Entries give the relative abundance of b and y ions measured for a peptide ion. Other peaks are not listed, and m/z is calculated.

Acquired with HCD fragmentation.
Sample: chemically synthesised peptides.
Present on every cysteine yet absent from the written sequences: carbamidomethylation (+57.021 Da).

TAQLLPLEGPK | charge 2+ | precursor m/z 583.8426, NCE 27
-----
* 147.113;7 y1
* 173.092;20 b2
* 301.151;29 b3
* 301.187;7 y3
* 320.687;16 y6(2+)
* 377.229;4 y7(2+)
* 414.235;23 b4
* 430.230;2 y4
* 497.800;31 y9(2+)
* 527.319;11 b5
* 543.314;3 y5
* 640.366;100 y6
* 753.451;51 y7
* 866.535;47 y8
* 994.593;15 y9
-----

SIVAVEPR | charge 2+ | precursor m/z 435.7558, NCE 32
-----
* 175.119;10 y1
* 201.123;51 b2
* 250.645;1 y4(2+)
* 272.172;63 y2
* 300.192;10 b3
* 335.698;1 y6(2+)
* 371.229;3 b4
* 401.214;8 y3
* 500.283;38 y4
* 571.320;77 y5
* 670.388;100 y6
* 696.393;2 b7
-----

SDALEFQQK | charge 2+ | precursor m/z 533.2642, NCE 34
-----
* 147.113;14 y1
* 203.066;100 b2
* 274.103;88 b3
* 275.171;25 y2
* 396.716;2 y6(2+)
* 403.230;12 y3
* 516.230;4 b5
* 550.298;59 y4
* 663.298;1 b6
* 679.341;87 y5
* 792.425;48 y6
* 863.462;38 y7
* 978.489;5 y8
-----

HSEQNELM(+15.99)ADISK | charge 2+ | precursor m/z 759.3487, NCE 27
-----
* 147.113;25 y1
* 225.098;100 b2
* 234.145;90 y2
* 347.229;54 y3
* 354.141;24 b3
* 419.688;4 b7(2+)
* 462.256;17 y4
* 482.199;20 b4
* 493.206;29 b8(2+)
* 533.293;28 y5
* 582.782;4 y10(2+)
* 586.238;16 b10(2+)
* 596.242;15 b5
* 680.328;22 y6
* 686.296;11 b12(2+)
* 690.819;6 y12(2+)
* 725.285;27 b6
* 793.412;23 y7
* 838.369;41 b7
* 922.455;6 y8
* 985.404;28 b8
* 1036.498;23 y9
* 1056.442;18 b9
* 1164.557;20 y10
* 1171.468;68 b10
* 1284.552;45 b11
* 1293.599;56 y11
* 1371.584;10 b12
* 1380.631;52 y12
-----

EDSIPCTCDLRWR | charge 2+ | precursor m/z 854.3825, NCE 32
-----
* 175.119;13 y1
* 245.077;9 b2
* 332.109;26 b3
* 361.198;7 y2
* 503.748;3 y7(2+)
* 630.383;27 y4
* 632.290;74 y9(2+)
* 688.832;6 y10(2+)
* 732.348;100 y11(2+)
* 745.410;3 y5
* 789.861;15 y12(2+)
* 1006.489;2 y7
* 1263.572;15 y9
* 1347.567;2 b11
-----

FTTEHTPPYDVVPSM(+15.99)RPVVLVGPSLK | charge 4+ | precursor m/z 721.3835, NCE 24
-----
* 249.123;2 b2
* 407.690;1 b7(2+)
* 499.294;18 y14(3+)
* 501.303;1 y5
* 532.316;4 y15(3+)
* 537.748;1 b9(2+)
* 595.262;15 b10(2+)
* 600.372;1 y6
* 644.796;19 b11(2+)
* 694.330;4 b12(2+)
* 699.911;1 y13(2+)
* 717.320;2 b6
* 722.738;3 y20(3+)
* 748.437;100 y14(2+)
* 797.971;11 y15(2+)
* 847.505;3 y16(2+)
* 878.804;3 y24(3+)
* 905.019;3 y17(2+)
* 912.486;2 y25(3+)
* 912.807;2 b25(3+)
* 986.550;1 y18(2+)
* 1035.077;1 y19(2+)
* 1074.489;1 b9
* 1083.603;1 y20(2+)
* 1189.516;7 b10
* 1288.584;8 b11
* 1387.653;5 b12
-----

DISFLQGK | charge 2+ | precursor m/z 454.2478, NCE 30
-----
* 147.113;10 y1
* 204.134;10 y2
* 229.118;22 b2
* 332.193;12 y3
* 445.277;13 y4
* 592.345;16 y5
* 679.377;100 y6
-----

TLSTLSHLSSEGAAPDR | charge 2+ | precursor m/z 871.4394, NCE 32
-----
* 175.119;38 y1
* 215.139;13 b2
* 302.171;7 b3
* 387.199;20 y3
* 458.236;8 y4
* 570.276;22 y11(2+)
* 586.294;33 y6
* 613.792;22 y12(2+)
* 670.334;12 y13(2+)
* 720.857;11 y14(2+)
* 740.394;12 b7
* 764.374;46 y15(2+)
* 802.369;30 y8
* 853.478;39 b8
* 889.401;100 y9
* 940.510;7 b9
* 1002.485;79 y10
* 1139.544;51 y11
* 1226.576;78 y12
* 1339.660;9 y13
* 1355.680;7 b14
-----

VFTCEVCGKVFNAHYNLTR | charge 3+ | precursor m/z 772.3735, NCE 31
-----
* 175.119;61 y1
* 247.144;54 b2
* 348.192;21 b3
* 402.212;13 y6(2+)
* 503.294;27 y4
* 617.820;17 y10(2+)
* 637.265;14 b5
* 666.357;53 y5
* 681.867;14 y11(2+)
* 710.378;34 y12(2+)
* 736.333;21 b6
* 790.394;78 y13(2+)
* 803.416;35 y6
* 839.928;44 y14(2+)
* 874.453;29 y7
* 904.449;52 y15(2+)
* 984.464;59 y16(2+)
* 988.496;40 y8
* 1034.988;100 y17(2+)
* 1108.522;15 y18(2+)
* 1135.564;52 y9
* 1234.633;35 y10
-----